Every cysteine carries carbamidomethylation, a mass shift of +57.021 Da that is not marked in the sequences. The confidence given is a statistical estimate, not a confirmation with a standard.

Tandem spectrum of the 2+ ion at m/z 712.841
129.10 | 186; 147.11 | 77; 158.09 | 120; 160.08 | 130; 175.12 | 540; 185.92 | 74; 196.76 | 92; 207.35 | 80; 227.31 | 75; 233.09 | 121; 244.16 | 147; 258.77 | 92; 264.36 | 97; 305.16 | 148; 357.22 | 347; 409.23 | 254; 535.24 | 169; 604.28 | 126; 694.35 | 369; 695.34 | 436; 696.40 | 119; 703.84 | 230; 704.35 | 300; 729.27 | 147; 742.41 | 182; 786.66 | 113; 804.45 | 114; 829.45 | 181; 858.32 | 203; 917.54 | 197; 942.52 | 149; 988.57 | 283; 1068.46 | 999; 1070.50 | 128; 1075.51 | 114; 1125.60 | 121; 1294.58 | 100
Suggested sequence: LSRPLECSCFR
Probability correct: 0.90
Other contenders: -
Theoretical neutral mass: 1423.6700 Da; Backbone bonds with an ion: 4 of 10; Observed mass: 1423.667 Da
Explained peaks:
129.10 | 186 [?]; 147.11 | 77 [?]; 158.09 | 120 [y1-NH3]; 160.08 | 130 [?]; 175.12 | 540 [y1]; 185.92 | 74 [?]; 196.76 | 92 [?]; 207.35 | 80 [?]; 227.31 | 75 [?]; 233.09 | 121 [?]; 244.16 | 147 [?]; 258.77 | 92 [?]; 264.36 | 97 [?]; 305.16 | 148 [y2-NH3]; 357.22 | 347 [b3]; 409.23 | 254 [?]; 535.24 | 169 [?]; 604.28 | 126 [y9-NH3(2+)]; 694.35 | 369 [?]; 695.34 | 436 [?]; 696.40 | 119 [b6]; 703.84 | 230 [precursor-H2O(2+)]; 704.35 | 300 [precursor-H2O(2+) iso1]; 729.27 | 147 [y5]; 742.41 | 182 [?]; 786.66 | 113 [?]; 804.45 | 114 [?]; 829.45 | 181 [?]; 858.32 | 203 [y6]; 917.54 | 197 [?]; 942.52 | 149 [?]; 988.57 | 283 [?]; 1068.46 | 999 [y8]; 1070.50 | 128 [?]; 1075.51 | 114 [?]; 1125.60 | 121 [?]; 1294.58 | 100 [y10-NH3]

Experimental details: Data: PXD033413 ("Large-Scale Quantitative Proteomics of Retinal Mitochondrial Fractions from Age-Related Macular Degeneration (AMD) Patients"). This one is from Homo sapiens. Conditions of this sample: material: retinal pigment epithelium, organelle-enriched fraction; clinical group: early AMD (Minnesota Grading System stage 2). Proteolysis was carried out with trypsin. The instrument was Orbitrap Fusion Lumos.